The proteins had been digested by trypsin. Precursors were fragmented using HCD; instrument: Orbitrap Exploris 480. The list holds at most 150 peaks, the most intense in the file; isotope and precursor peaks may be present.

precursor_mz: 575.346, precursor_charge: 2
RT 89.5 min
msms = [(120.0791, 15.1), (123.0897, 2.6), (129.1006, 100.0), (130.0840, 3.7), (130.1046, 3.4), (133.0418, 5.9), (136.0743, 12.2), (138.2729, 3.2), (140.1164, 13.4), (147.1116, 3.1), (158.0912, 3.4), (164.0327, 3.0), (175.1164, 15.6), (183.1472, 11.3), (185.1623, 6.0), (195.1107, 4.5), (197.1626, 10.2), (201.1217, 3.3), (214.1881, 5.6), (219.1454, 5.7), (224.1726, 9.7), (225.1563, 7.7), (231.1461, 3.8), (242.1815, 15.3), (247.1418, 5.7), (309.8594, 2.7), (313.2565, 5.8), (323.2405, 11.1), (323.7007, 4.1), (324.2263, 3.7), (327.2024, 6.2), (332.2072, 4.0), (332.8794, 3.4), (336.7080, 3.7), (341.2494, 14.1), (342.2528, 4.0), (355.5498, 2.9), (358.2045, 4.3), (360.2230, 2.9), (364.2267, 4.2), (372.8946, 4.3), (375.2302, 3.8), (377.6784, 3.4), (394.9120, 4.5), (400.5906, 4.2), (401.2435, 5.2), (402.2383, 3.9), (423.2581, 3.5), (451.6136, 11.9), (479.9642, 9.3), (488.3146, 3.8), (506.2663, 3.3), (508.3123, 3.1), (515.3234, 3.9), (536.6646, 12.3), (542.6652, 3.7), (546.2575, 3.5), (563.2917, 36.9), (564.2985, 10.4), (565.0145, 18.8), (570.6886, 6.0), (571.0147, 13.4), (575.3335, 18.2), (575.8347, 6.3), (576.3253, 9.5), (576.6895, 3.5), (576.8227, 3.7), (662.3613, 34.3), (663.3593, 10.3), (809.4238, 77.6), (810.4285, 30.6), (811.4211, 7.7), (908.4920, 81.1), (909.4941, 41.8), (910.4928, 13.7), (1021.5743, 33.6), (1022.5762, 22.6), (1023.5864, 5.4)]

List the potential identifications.
KLVFVGMSLR - very high

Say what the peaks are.
y_1 +R at 175.12, y_3 +SL at 375.23, y_4 +M at 506.27, y_5 +G at 563.29, y_6 +V at 662.36, y_7 +F at 809.42, y_8 +V at 908.49, y_9 +L at 1021.57, b_2 +KL at 242.18, b_3 +V at 341.25, b_4 +F at 488.31, y_1-NH3 at 158.09, y_3-NH3 at 358.20, y_5-NH3 at 546.26, b_2-H2O at 224.17, b_2-NH3 at 225.16, b_3-H2O at 323.24, b_3-NH3 at 324.23, a_2 at 214.19, a_3 at 313.26, precursor^2 at 575.33, internal SL at 201.12, internal VF-CO at 219.15, internal VF at 247.14, internal LVF at 360.22, imm F at 120.08, b_3 isotope at 342.25, y_5 isotope at 564.30, precursor^2 isotope at 575.83, y_6 isotope at 663.36, y_7 isotope at 810.43, y_8 isotope at 909.49, y_8 2nd isotope at 910.49, y_9 isotope at 1022.58, y_9 2nd isotope at 1023.59

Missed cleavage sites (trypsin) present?
1 (after K1).

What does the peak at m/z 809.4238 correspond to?
m/z 809.4238 is identified as y_7, representing the last 7 residues (FVGMSLR), charge 1+.

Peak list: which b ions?
b2, b3 and b4.